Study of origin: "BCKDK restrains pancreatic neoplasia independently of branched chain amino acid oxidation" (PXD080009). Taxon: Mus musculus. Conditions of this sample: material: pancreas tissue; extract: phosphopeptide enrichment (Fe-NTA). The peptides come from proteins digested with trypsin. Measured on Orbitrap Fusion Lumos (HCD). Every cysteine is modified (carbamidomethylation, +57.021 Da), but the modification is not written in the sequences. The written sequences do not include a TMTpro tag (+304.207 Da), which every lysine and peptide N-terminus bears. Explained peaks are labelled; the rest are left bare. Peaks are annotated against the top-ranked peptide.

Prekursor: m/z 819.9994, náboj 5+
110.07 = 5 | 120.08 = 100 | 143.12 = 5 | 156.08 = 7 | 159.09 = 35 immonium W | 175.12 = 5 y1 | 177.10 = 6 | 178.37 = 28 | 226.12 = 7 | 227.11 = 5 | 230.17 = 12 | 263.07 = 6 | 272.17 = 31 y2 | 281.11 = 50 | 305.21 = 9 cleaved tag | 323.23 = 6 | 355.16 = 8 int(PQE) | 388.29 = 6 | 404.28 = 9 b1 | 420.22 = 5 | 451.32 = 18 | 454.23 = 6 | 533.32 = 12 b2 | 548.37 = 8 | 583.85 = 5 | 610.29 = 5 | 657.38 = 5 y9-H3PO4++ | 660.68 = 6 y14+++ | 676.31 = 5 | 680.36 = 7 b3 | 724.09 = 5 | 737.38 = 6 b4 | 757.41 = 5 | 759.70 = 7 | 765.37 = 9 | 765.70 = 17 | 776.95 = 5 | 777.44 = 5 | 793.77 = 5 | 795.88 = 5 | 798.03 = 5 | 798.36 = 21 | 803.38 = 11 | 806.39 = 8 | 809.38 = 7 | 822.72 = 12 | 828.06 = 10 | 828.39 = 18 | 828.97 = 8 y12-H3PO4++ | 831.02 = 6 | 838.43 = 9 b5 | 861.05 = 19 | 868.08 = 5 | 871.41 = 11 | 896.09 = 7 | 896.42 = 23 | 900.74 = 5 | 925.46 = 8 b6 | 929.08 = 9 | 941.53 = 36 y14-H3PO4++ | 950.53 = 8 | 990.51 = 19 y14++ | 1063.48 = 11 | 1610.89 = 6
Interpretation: VEM(ox)GTSSQNDVDM(ox)SWIPQETLNQINKAS(ph)PR (90%)
Formula: C157[13C]14H278N43[15N]4O62PS2
Monoisotopic mass: 4094.9576 Da
Observed mass: 4094.961 Da
Residues the ladder does not order: S7-I16, P17-S28